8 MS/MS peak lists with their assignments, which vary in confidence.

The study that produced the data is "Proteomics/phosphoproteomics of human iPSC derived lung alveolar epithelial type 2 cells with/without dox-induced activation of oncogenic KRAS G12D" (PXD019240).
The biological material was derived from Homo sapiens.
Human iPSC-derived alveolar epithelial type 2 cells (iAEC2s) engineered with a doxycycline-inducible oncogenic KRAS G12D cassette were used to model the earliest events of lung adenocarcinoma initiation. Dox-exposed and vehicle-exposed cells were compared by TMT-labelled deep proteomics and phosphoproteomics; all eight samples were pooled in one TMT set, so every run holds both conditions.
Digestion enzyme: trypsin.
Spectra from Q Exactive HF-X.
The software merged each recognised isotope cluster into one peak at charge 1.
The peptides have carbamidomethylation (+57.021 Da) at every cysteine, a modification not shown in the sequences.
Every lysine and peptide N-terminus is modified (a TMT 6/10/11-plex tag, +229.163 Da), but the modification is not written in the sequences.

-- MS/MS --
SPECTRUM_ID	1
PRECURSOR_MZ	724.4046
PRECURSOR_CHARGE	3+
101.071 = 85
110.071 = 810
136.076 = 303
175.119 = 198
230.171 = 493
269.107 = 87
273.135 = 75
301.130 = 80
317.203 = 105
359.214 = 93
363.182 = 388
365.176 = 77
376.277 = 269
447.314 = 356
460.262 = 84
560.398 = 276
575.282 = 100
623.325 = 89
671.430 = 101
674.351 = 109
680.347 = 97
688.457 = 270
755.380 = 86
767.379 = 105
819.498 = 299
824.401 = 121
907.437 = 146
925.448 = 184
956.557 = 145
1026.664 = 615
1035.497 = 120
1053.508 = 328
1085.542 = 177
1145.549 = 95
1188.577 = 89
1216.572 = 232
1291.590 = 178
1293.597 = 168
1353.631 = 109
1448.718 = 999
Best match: CNAVINEDPNAKLVR [90%]
Peak labels:
175.119: y1
1026.664: y7
575.282: b3
674.351: b4
1145.549: b8
230.171: cleaved tag

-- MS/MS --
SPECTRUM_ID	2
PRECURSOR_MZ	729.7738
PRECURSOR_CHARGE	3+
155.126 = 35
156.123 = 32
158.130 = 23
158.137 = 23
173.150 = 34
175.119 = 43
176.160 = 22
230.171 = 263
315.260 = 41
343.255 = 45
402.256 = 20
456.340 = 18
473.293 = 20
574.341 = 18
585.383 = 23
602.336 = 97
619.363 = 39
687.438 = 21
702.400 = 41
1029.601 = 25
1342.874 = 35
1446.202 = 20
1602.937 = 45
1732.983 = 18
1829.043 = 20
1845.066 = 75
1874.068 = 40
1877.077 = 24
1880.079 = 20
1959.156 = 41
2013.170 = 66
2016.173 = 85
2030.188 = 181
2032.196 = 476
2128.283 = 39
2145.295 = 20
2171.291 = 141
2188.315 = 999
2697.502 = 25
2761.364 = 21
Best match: ILESKEKNTQGPR [90%]
Peak labels:
175.119: y1
1029.601: y7
1602.937: y10
1845.066: y12
343.255: b1
456.340: b2
585.383: b3
315.260: a1
230.171: cleaved tag

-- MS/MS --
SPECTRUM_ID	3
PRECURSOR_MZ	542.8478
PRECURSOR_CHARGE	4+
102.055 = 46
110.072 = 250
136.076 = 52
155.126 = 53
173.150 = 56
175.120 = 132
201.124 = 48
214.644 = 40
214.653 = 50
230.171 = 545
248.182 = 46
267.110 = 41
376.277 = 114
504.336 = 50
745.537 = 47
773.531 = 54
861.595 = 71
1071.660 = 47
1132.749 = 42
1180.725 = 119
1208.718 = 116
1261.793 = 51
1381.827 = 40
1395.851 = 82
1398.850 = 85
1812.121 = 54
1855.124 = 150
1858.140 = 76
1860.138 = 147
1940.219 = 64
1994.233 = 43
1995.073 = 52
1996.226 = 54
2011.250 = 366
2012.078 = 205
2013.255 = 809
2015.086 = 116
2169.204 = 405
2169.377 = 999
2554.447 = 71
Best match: VKSPGSGHVKQK [90%]
Peak labels:
376.277: y1
504.336: y2
861.595: y3
1395.851: y9
773.531: b3
1071.660: b7
1208.718: b8
745.537: a3
1180.725: a8
110.072: imm. H
230.171: cleaved tag

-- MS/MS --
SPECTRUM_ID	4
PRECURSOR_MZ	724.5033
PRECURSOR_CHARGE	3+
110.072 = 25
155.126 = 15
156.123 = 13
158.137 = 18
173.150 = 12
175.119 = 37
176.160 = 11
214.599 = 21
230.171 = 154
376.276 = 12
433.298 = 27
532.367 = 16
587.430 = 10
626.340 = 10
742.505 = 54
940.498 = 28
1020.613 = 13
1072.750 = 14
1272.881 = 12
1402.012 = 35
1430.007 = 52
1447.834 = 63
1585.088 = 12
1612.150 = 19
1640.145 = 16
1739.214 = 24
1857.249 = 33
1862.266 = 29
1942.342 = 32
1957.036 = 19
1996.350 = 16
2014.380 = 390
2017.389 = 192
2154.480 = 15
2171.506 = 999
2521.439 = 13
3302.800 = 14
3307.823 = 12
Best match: KQKKPLVGK [90%]
Peak labels:
376.276: y1
433.298: y2
532.367: y3
742.505: y5
1585.088: y8
587.430: b1
1072.750: b3
1430.007: b4
1640.145: b6
1739.214: b7
1402.012: a4
1612.150: a6
2171.506: prec
230.171: cleaved tag

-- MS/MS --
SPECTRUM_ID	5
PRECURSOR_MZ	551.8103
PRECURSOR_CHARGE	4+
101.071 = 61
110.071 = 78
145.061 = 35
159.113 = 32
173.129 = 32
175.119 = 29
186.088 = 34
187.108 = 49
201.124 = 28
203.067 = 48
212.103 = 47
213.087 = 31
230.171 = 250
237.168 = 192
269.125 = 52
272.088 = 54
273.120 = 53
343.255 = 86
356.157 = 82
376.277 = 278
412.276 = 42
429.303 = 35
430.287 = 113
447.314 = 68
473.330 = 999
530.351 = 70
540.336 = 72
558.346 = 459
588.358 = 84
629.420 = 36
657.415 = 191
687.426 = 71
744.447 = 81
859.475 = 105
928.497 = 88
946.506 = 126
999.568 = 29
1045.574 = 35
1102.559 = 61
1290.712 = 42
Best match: LSQVSDSVSGQTVVDPK [99%]
Peak labels:
376.277: y1
473.330: y2
237.168: y2^2
588.358: y3
687.426: y4
343.255: b1
430.287: b2
558.346: b3
657.415: b4
744.447: b5
859.475: b6
946.506: b7
1045.574: b8
412.276: b2-H2O
540.336: b3-H2O
928.497: b7-H2O
530.351: a3
629.420: a4
145.061: int SG
159.113: int VS-CO
173.129: int TV-CO
186.088: int GQ
187.108: int VS
201.124: int TV
203.067: int SD
213.087: int DP
273.120: int SGQ
101.071: imm. Q
230.171: cleaved tag

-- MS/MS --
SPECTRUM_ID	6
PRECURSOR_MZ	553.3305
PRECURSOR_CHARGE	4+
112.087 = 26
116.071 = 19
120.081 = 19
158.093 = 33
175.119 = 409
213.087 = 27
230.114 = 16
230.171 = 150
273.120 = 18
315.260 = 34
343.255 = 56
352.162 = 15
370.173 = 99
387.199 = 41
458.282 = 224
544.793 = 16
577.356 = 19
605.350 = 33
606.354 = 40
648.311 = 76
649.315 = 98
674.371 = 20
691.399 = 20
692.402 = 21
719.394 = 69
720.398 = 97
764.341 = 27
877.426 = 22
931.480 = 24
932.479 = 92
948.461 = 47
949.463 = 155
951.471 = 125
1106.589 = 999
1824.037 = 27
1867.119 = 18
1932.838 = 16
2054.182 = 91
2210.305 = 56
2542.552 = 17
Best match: DITKEEYKEIVR [90%]
Peak labels:
175.119: y1
458.282: b2
1824.037: b9
158.093: y1-NH3
2210.305: prec
112.087: imm. R-NH3
230.171: cleaved tag

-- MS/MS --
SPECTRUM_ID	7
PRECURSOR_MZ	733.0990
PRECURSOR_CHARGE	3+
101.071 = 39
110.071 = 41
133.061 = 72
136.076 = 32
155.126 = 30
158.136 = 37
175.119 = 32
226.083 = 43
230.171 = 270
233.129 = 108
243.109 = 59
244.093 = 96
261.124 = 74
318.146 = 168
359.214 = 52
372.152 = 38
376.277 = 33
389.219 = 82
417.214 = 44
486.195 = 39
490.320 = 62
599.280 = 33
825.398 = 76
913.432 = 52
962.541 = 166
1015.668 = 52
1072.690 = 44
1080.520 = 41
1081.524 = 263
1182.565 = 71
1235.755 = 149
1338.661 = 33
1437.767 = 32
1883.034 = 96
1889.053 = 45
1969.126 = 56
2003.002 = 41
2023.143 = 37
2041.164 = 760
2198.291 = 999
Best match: EMKDYGPAKGGK [90%]
Peak labels:
376.277: y1
490.320: y3
1015.668: y6
1072.690: y7
1235.755: y8
359.214: b1
962.541: b4
136.076: imm. Y
230.171: cleaved tag

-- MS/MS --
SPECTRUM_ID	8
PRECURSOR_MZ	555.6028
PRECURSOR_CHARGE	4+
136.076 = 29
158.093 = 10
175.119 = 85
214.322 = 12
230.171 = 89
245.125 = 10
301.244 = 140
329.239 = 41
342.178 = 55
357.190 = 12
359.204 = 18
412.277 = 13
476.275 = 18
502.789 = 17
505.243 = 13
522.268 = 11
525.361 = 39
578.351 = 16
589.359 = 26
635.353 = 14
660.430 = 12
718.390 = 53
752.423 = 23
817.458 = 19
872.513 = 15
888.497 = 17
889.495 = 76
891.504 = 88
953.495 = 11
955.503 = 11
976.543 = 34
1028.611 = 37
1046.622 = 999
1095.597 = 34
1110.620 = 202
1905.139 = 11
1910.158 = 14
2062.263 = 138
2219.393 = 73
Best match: SSLAAELNKNKK [60%]
Peak labels:
2219.393: prec
230.171: cleaved tag